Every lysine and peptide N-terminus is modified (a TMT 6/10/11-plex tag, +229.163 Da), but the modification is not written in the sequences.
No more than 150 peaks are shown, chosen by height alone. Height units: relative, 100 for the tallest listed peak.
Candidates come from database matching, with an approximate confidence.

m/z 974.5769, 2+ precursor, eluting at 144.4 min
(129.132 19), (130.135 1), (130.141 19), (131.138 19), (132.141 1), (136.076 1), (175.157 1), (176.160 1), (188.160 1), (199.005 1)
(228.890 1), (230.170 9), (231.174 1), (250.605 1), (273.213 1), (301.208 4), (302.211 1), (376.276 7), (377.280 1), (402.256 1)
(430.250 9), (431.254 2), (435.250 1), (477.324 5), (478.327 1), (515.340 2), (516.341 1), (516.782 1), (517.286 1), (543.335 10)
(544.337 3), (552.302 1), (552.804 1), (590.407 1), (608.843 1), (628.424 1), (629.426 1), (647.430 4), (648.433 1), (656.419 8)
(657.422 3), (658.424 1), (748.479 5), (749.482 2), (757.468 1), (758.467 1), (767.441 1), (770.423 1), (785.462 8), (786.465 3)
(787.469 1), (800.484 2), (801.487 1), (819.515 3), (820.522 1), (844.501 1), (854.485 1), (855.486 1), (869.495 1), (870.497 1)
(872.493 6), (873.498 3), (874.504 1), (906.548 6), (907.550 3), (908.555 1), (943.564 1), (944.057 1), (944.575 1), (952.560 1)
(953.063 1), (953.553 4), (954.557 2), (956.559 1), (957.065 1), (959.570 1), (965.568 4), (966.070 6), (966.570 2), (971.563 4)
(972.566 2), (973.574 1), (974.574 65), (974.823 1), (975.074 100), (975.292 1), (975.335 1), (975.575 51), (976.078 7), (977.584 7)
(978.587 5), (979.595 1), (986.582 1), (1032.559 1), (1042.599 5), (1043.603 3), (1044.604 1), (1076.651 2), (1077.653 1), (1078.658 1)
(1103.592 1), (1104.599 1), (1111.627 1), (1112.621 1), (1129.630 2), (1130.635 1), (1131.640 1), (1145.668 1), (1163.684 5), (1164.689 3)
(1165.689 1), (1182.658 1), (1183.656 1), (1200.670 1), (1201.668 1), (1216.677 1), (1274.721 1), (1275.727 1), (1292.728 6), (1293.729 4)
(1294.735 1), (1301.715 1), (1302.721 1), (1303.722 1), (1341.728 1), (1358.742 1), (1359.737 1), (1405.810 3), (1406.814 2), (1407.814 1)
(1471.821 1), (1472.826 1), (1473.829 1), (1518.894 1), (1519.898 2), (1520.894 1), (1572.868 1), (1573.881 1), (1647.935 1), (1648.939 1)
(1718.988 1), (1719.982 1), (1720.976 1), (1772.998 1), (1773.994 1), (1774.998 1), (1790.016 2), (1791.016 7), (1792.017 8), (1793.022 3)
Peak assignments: y1 = 376.28; y2 = 477.32; y3 = 590.41; y4 = 647.43; y5 = 748.48; y6 = 819.52; y7 = 906.55; y8 = 977.58; y9 = 1076.65; y10 = 1163.68; y11 = 1292.73; y12 = 1405.81; y13 = 1518.89; y14 = 1647.94; b1 = 301.21; b2 = 430.25; b3 = 543.34; b4 = 656.42; b5 = 785.46; b6 = 872.49; b7 = 971.56; b8 = 1042.60; b9 = 1129.63; b10 = 1200.67; b11 = 1301.72; b12 = 1358.74; b13 = 1471.82; b14 = 1572.87; y8-H2O = 959.57; y10-H2O = 1145.67; y11-H2O = 1274.72; b6-H2O = 854.49; b7-H2O = 953.55; b9-H2O = 1111.63; b10-H2O = 1182.66; a1 = 273.21; a2 = 402.26; a3 = 515.34; a4 = 628.42; a5 = 757.47; a6 = 844.50; a7 = 943.56; p-H2O 2+ = 965.57; p 2+ = 974.57; whole tag = 230.17; reporter ion = 129.13; reporter ion = 130.14; reporter ion = 130.14; reporter ion = 131.14; reporter ion M+1 = 132.14; whole tag M+1 = 231.17; b1 M+1 = 302.21; y1 M+1 = 377.28; b2 M+1 = 431.25; y2 M+1 = 478.33; a3 M+1 = 516.34; b3 M+1 = 544.34; a4 M+1 = 629.43; y4 M+1 = 648.43; b4 M+1 = 657.42; b4 M+2 = 658.42; y5 M+1 = 749.48; a5 M+1 = 758.47; b5 M+1 = 786.47; b5 M+2 = 787.47; y6 M+1 = 820.52; b6-H2O M+1 = 855.49; b6 M+1 = 873.50; b6 M+2 = 874.50; y7 M+1 = 907.55; y7 M+2 = 908.56; a7 M+1 = 944.58; b7-H2O M+1 = 954.56; p-H2O 2+ M+1 = 966.07; p-H2O 2+ M+2 = 966.57; b7 M+1 = 972.57; b7 M+2 = 973.57; p 2+ M+1 = 975.07; p 2+ M+2 = 975.58; p 2+ M+3 = 976.08; y8 M+1 = 978.59; y8 M+2 = 979.60; b8 M+1 = 1043.60; b8 M+2 = 1044.60; y9 M+1 = 1077.65; y9 M+2 = 1078.66; b9-H2O M+1 = 1112.62; b9 M+1 = 1130.64; b9 M+2 = 1131.64; y10 M+1 = 1164.69; y10 M+2 = 1165.69; b10-H2O M+1 = 1183.66; b10 M+1 = 1201.67; y11-H2O M+1 = 1275.73; y11 M+1 = 1293.73; y11 M+2 = 1294.74; b11 M+1 = 1302.72; b11 M+2 = 1303.72; b12 M+1 = 1359.74; y12 M+1 = 1406.81; y12 M+2 = 1407.81; b13 M+1 = 1472.83; b13 M+2 = 1473.83; y13 M+1 = 1519.90; y13 M+2 = 1520.89; b14 M+1 = 1573.88; y14 M+1 = 1648.94
Suggested sequence: AELIESVASATGLTK (99%)
Modifications: only the fixed ones; Elemental formula: C80[13C]8H152N18[15N]2O28; Monoisotopic mass: 1947.1294 Da; Organism: Lacticaseibacillus rhamnosus; Observed mass: 1947.139 Da

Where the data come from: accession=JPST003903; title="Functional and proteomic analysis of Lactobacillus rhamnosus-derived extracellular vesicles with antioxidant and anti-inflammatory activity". The sample analysed here came from Lacticaseibacillus rhamnosus. Digested with trypsin. The fragmentation method was HCD.